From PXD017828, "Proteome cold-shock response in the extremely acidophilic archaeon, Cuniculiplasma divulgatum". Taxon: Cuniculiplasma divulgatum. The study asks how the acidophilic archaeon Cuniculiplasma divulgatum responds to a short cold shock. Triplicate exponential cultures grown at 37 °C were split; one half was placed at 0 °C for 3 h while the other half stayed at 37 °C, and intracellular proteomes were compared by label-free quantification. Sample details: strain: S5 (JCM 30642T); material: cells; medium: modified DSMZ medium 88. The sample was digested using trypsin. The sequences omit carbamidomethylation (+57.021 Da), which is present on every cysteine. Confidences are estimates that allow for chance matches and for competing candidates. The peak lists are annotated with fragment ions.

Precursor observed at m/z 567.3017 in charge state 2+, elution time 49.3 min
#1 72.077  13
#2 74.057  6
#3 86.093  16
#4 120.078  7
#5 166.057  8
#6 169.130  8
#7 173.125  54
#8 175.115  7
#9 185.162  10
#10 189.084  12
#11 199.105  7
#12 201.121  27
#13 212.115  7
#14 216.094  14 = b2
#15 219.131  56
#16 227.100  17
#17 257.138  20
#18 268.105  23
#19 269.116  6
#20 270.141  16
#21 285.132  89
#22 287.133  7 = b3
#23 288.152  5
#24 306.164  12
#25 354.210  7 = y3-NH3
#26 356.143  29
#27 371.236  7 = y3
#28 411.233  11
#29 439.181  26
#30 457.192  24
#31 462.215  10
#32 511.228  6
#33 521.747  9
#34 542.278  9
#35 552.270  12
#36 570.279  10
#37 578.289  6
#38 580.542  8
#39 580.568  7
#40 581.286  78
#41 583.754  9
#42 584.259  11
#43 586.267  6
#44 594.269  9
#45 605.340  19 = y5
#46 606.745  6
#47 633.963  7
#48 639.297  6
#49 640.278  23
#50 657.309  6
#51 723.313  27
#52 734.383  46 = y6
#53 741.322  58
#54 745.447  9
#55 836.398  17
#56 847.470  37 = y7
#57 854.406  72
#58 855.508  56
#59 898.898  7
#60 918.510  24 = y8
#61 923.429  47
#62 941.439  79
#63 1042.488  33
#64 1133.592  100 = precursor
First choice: NTAIESFPVR
ID confidence: 80%
Observed mass: 1132.589 Da